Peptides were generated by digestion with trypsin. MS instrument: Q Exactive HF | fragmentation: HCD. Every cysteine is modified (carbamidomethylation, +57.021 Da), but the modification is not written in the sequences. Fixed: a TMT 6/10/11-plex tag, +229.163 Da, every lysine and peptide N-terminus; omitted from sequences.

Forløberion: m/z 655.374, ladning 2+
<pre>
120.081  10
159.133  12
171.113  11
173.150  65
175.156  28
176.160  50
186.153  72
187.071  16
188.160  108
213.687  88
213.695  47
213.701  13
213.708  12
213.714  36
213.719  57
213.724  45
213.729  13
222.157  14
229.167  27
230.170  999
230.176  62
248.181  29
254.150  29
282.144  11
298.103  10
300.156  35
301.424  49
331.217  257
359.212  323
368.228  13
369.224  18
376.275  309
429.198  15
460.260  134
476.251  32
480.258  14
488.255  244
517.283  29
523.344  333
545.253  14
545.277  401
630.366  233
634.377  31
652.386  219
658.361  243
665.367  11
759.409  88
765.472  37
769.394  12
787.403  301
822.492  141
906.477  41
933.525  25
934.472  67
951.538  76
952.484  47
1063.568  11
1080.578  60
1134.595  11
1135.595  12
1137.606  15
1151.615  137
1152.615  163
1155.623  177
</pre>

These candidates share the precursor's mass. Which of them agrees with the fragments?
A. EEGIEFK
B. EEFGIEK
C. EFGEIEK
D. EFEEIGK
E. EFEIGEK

Answer: A (EEGIEFK).

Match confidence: almost certain
Fragment ions: immonium F 120.081 | GI internal 171.113 | EG internal 187.071 | cleaved tag 230.170 | EGI-H2O internal 282.144 | EGI internal 300.156 | a1 331.217 | b1 359.212 | y1 376.275 | EGIE internal 429.198 | a2 460.260 | b2 488.255 | a3 517.283 | y2 523.344 | b3 545.277 | a4 630.366 | y3-H2O 634.377 | y3 652.386 | b4 658.361 | a5 759.409 | y4 765.472 | b5-H2O 769.394 | b5 787.403 | y5 822.492 | a6 906.477 | y6-H2O 933.525 | b6 934.472 | y6 951.538